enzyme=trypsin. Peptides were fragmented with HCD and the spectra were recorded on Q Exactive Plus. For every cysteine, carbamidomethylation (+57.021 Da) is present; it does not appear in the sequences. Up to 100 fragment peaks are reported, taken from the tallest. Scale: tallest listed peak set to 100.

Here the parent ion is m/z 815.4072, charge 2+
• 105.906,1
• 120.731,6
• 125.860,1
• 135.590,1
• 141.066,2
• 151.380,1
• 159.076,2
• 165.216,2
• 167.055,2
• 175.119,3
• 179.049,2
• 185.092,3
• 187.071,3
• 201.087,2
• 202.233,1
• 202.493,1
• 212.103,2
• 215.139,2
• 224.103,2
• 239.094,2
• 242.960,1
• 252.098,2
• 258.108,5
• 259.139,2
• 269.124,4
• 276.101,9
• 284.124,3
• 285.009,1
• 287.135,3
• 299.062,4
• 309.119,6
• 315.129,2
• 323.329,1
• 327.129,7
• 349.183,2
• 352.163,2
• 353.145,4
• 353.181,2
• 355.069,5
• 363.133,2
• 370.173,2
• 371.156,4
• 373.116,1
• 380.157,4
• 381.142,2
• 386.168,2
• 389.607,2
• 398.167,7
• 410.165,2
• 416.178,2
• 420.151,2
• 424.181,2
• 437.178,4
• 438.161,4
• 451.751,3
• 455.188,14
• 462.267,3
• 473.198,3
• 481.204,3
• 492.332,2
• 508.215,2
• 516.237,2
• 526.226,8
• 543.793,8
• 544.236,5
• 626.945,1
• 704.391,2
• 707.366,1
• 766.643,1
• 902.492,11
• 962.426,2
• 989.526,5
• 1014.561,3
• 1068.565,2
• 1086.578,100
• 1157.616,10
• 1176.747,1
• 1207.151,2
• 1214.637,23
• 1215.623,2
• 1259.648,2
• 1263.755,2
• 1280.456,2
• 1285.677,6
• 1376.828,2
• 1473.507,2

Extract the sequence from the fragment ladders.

The precursor ion (m/z 815.4072, charge 2+) has a neutral mass of 1628.800 Da.

y ladder from the C-terminus, baseline water + proton = 19.018:
y1 175.119: +156.101 = R
y3 349.183: +174.064 = a mass that would fit S + S
y4 462.267: +113.084 = L/I
y6 704.391: +242.124 = tentatively E + L/I, or K + N, order unknown
y8 902.492: +198.101 = tentatively P + T, order unknown
y9 989.526: +87.034 = S
y10 1086.578: +97.052 = P
y11 1157.616: +71.038 = A
y12 1214.637: +57.021 = G
y13 1285.677: +71.040 = A
Final y -> MH+: 344.13 = a gap of unknown composition

b series from the N-terminal end, starting value H+ (1.007):
b? 187.071: +186.064 = tentatively W, or A + D, or E + G, order unknown
b? 258.108: +71.037 = A
b? 416.178: +158.070 = tentatively A + S, or G + T, order unknown
b? 473.198: +57.020 = G
b? 544.236: +71.038 = A

Across the two ladders, b 258.108 to the complement of y 1285.677: 87.03 = S

So far the sequence reads (186.064 Da)ASAGAPS(198.101 Da)(242.124 Da)L(174.064 Da)R, with masses in place of the unread parts. Each L may be isoleucine.

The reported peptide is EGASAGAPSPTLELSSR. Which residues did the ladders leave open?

Gap 186.064 -> EG (186.064)
Gap 198.101 -> PT (198.100)
Gap 242.124 -> LE (242.127)
Gap 174.064 -> SS (174.064)
Whole peptide: calculated 1628.801 Da, measured 1628.800.

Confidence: almost certain
Marked peaks:
159.076 → a2
175.119 → y1
185.092 → internal PS
187.071 → b2
215.139 → internal TL
258.108 → b3
287.135 → internal GASA
327.129 → b4-H2O
349.183 → y3
353.181 → internal APSP
398.167 → b5-H2O
416.178 → b5
451.751 → y8^2
455.188 → b6-H2O
462.267 → y4
473.198 → b6
516.237 → a7
526.226 → b7-H2O
543.793 → y10^2
544.236 → b7
704.391 → y6
902.492 → y8
989.526 → y9
1068.565 → y10-H2O
1086.578 → y10
1157.616 → y11
1214.637 → y12
1285.677 → y13